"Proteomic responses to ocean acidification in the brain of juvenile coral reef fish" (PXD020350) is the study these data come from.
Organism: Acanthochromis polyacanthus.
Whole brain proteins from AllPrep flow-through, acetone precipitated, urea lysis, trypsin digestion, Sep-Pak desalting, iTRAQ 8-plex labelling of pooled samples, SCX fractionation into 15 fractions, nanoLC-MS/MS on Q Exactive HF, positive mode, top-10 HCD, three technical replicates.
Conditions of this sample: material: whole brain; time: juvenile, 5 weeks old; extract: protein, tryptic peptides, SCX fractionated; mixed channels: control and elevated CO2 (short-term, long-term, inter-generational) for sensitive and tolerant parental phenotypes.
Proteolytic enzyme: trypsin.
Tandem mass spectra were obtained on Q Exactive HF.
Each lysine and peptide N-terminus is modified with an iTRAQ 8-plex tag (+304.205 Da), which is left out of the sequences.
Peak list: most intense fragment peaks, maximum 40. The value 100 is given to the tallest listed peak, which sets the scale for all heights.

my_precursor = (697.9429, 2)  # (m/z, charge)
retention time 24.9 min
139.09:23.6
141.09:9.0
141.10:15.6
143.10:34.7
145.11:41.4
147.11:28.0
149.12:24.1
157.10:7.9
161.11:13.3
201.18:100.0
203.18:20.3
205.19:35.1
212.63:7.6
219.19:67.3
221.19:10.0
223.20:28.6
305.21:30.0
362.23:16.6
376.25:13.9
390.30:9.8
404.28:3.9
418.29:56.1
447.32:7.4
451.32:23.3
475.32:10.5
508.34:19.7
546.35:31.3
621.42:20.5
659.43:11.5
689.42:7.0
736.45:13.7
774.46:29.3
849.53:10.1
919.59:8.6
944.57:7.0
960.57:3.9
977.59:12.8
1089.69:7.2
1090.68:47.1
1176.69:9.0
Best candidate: LQIDLGK, probability 0.99
Modified residues: only the fixed ones
Theoretical neutral mass: 1393.8754 Da
Matched intensity: 32%
From protein: Lamin B2 (A0A3Q1FU67)
Protein positions: 102-108
Taxon: Acanthochromis polyacanthus
Matched peaks:
* 451.32 = y1
* 508.34 = y2
* 621.42 = y3
* 736.45 = y4
* 849.53 = y5
* 977.59 = y6
* 418.29 = b1
* 546.35 = b2
* 659.43 = b3
* 774.46 = b4
* 944.57 = b6
* 960.57 = y6-17
* 390.30 = a1
* 305.21 = whole tag